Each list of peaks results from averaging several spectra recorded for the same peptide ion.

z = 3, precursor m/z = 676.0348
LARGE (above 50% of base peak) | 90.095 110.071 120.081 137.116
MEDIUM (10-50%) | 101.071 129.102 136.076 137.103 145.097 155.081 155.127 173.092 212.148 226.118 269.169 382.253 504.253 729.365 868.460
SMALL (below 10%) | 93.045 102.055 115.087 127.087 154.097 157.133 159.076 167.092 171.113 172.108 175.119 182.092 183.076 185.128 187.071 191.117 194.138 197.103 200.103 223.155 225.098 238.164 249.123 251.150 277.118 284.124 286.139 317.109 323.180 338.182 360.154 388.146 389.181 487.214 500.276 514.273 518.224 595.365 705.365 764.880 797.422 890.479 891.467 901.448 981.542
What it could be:
#1 QATK[+8.0142]GEVVSHIASDNVLGGK[+8.0142], 90%
Chemical formula: C73[13C]12H144N22[15N]4O30 | Calculated monoisotopic mass: 2025.0826 Da | Cleavages seen: 9 of 19 | Protein's organism: Escherichia coli
Fragment ions: 110.07 imm H; 137.12 y1-H2O+; 269.17 y3+; 382.25 y4+; 212.15 y2+; 868.46 y9+; 155.13 y1+; 101.07 a1+; 194.14 y2-H2O+; 182.09 b2-H2O+; 172.11 a2+; 797.42 y8+; 514.27 b10-H2O++; 981.54 y10+; 102.06 imm E; 200.10 b2+; 323.18 int K[+8.0142]GE; 595.37 y6+; 891.47 b9-NH3+; 286.14 int GEV; 338.18 int SHI; 890.48 b9-H2O+; 705.37 b7-NH3+; 284.12 b3-NH3+; 388.15 int ASDN; 317.11 int SDN; 764.88 b15-NH3++; 183.08 b2-NH3+

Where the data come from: Source organism: Escherichia coli. Fragmented by HCD.